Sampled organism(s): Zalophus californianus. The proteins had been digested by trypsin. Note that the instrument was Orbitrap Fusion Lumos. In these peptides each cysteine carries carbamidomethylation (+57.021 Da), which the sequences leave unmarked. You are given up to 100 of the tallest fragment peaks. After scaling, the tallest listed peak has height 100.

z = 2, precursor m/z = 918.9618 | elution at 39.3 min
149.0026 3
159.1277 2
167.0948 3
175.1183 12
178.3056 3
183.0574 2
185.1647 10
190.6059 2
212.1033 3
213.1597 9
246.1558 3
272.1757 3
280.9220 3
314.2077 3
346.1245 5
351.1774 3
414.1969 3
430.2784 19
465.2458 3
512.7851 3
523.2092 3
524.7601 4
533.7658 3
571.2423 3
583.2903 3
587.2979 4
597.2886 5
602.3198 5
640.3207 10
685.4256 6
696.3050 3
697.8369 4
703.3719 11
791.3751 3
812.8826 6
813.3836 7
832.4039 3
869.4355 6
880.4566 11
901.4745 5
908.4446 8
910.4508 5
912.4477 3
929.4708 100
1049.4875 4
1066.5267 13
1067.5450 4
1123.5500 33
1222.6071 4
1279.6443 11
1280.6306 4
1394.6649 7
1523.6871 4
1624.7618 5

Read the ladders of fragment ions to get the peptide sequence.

Precursor m/z = 918.9618, charge = 2+, neutral mass = 1835.909 Da.

y series, C-terminal end first, starting from the mass of water plus a proton (19.018):
y1 175.1183: +156.1005 = R
y2 246.1558: +71.0375 = A
y4 430.2784: +184.1226 = maybe A + L/I; order not shown
y6 602.3198: +172.0414 = maybe D + G; order not shown
y7 703.3719: +101.0521 = T
y8 832.4039: +129.0320 = E
y9 929.4708: +97.0669 = P
y10 1066.5267: +137.0559 = H
y11 1123.5500: +57.0233 = G
y12 1222.6071: +99.0571 = V
y13 1279.6443: +57.0372 = G
y14 1394.6649: +115.0206 = D
y16 1624.7618: +230.0969 = maybe E + T, or M + V; order not shown
Taking the last y ion from MH+ leaves 212.15 = maybe L/I + V; order not shown

b series | from N-terminus | start H+ (1.007):
b2 213.1597: +212.1524 = maybe L/I + V; order not shown
b3 314.2077: +101.0480 = T
b? 908.4446: +594.2369 = unidentified residues

From b 314.2077, y 1394.6649 and the neutral mass: 129.05 = E

These steps get as far as <gap 212.1524>TEDGVGHPET<gap 172.0414><gap 184.1226>AR, leaving the gaps open.

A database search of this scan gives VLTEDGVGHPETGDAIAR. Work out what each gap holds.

- VL: calculated 212.152, observed 212.1524
- GD: calculated 172.048, observed 172.0414
- AI: calculated 184.121, observed 184.1226
Its calculated mass is 1835.901 Da, and the precursor gives 1835.909.

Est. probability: 0.99
Peaks accounted for:
m/z 175.12: y1
m/z 246.16: y2
m/z 430.28: y4
m/z 602.32: y6
m/z 703.37: y7
m/z 832.40: y8
m/z 929.47: y9
m/z 465.25: y9 2+
m/z 1066.53: y10
m/z 533.77: y10 2+
m/z 1123.55: y11
m/z 1222.61: y12
m/z 1279.64: y13
m/z 640.32: y13 2+
m/z 1394.66: y14
m/z 697.84: y14 2+
m/z 1523.69: y15
m/z 1624.76: y16
m/z 812.88: y16 2+
m/z 869.44: y17 2+
m/z 213.16: b2
m/z 314.21: b3
m/z 908.44: b9
m/z 912.45: y9-NH3
m/z 1049.49: y10-NH3
m/z 524.76: y10-H2O 2+
m/z 597.29: b6-H2O
m/z 185.16: a2
m/z 880.46: a9
m/z 910.45: p-NH3 2+
m/z 346.12: int. TED
m/z 351.18: int. GVGH
m/z 813.38: y16 2+ M+1